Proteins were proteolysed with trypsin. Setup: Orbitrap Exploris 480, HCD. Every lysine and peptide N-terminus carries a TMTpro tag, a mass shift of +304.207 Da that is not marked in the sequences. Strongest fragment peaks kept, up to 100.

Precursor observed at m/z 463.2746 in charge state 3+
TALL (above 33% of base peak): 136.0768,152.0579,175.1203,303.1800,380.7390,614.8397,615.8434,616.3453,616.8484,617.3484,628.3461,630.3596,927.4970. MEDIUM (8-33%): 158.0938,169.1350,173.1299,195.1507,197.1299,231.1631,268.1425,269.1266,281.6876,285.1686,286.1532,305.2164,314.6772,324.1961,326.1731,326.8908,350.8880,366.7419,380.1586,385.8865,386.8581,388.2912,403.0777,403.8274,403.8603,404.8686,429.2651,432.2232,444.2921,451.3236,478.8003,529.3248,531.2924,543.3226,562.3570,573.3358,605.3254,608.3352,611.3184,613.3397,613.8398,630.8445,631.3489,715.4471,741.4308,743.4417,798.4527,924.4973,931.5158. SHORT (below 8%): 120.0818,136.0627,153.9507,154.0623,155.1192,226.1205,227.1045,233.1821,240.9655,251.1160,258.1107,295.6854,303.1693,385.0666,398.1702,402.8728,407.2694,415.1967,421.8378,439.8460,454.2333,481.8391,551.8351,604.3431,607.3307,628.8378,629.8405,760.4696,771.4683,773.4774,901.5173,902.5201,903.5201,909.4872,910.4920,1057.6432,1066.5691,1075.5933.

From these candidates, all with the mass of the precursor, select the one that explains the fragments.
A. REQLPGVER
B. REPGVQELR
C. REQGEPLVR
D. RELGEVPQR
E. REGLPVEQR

The answer is E, REGLPVEQR. Matched b and y ions by option: 5 for A, 5 for B, 5 for C, 11 for D and 17 for E.

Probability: 99%
Assigned peaks: {"y1": 175.12, "y2": 303.18, "y3": 432.22, "y4": 531.29, "y5": 628.35, "y5++": 314.68, "y6": 741.43, "y7": 798.45, "y8": 927.50, "b1++": 231.16, "b2++": 295.69, "b3++": 324.20, "b4": 760.47, "b4++": 380.74, "b5++": 429.27, "b6++": 478.80, "b7++": 543.32, "y1-NH3": 158.09, "y2-H2O": 285.17, "y2-NH3": 286.15, "y3-NH3": 415.20, "y5-NH3": 611.32, "y8-H2O": 909.49, "b2-NH3": 573.34, "b3-NH3": 630.36, "b4-NH3": 743.44, "int. PVE": 326.17, "int. PVEQ": 454.23, "cleaved tag": 305.22}